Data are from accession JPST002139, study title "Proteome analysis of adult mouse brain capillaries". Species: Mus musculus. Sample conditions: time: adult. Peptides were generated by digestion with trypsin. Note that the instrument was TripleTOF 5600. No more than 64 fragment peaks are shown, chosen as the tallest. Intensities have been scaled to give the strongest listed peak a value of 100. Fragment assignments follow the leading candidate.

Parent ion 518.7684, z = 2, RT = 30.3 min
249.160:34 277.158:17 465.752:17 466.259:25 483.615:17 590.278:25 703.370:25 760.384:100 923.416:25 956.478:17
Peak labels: y5 (590.278) | y6 (703.370) | y7 (760.384) | b2 (277.158) | a2 (249.160)
Sequence: LYGLEEGQK (90%)
Modified residues: none | Molecular formula: C46H73N11O16 | Monoisotopic mass: 1035.5237 Da | Error: -1.4 ppm | Matched intensity: 66% | Bond coverage: 3 of 8 | Protein: Coiled-coil domain-containing protein 141 (Ccdc141, E9Q8Q6) | Residues: 1080-1088 | Taxon: Mus musculus | Observed mass: 1035.522 Da